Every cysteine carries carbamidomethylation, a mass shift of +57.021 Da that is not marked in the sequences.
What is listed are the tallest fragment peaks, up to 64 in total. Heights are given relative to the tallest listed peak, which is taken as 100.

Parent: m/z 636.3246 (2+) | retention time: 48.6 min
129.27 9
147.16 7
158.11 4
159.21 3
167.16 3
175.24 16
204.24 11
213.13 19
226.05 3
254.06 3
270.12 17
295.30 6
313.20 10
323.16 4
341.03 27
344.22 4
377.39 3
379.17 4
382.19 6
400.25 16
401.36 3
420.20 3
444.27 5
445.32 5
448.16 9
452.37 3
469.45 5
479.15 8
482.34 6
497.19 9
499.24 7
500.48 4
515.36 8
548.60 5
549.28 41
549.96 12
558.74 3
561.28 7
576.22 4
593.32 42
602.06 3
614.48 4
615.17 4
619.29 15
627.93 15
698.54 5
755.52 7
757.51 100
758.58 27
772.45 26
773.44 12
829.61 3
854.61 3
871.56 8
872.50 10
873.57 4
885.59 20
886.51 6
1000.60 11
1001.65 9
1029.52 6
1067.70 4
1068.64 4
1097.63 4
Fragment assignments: 377.39: y3; 448.16: y4; 561.28: y5; 757.51: y7; 885.59: y9; 1000.60: y10; 549.28: y11^2; 444.27: b5; 515.36: b6; 497.19: b6-H2O; 147.16: a2; 175.24: y1 or b2; 758.58: y7 M+1; 886.51: y9 M+1
Putative IDs:
#1 SSPDGAPVIAAMR, probability 0.99
Modified residues: none
Formula: C53H90N16O18S
Precursor mass error: +0.5 ppm
Share of listed intensity explained: 40%
Bonds covered: 8 of 12
Neutral mass: 1270.635 Da
Stretches of unproven order: P7-V8, A11-R13

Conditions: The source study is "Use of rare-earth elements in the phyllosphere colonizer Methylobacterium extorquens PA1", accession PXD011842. Derived from Methylorubrum extorquens PA1. The digest was prepared with trypsin. The instrument was Orbitrap Fusion, and the fragmentation method was HCD. Fragment tolerance: 0.5 m/z.